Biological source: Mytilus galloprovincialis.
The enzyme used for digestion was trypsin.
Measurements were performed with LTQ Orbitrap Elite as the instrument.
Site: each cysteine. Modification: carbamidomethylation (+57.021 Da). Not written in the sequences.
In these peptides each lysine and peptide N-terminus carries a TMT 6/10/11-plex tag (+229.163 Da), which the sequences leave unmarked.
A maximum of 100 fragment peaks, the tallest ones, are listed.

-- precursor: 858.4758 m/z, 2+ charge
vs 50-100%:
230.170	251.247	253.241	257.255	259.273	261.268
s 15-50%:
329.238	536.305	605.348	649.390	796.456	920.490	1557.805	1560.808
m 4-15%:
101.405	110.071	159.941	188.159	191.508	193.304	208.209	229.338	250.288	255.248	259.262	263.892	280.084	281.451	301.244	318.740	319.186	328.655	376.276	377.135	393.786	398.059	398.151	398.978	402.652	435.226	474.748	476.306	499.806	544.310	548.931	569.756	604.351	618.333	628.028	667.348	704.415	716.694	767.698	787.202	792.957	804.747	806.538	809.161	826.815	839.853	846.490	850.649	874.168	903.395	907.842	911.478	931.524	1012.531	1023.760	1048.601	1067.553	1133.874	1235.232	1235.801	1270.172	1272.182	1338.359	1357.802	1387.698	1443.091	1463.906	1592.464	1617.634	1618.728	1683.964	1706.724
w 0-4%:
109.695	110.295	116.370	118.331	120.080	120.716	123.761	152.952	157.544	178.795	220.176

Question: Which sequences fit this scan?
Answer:
1. VFEVTDFLCK (prob. 99%)

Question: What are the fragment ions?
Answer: 120.080 -> imm. F; 230.170 -> cleaved tag; 301.244 -> a1; 329.238 -> b1; 376.276 -> y1; 476.306 -> b2; 536.305 -> y2; 605.348 -> b3; 649.390 -> y3; 704.415 -> b4; 796.456 -> y4; 911.478 -> y5; 920.490 -> b6; 1012.531 -> y6; 1067.553 -> b7; 1387.698 -> y9

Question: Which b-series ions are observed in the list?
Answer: b1, b2, b3, b4, b6 and b7.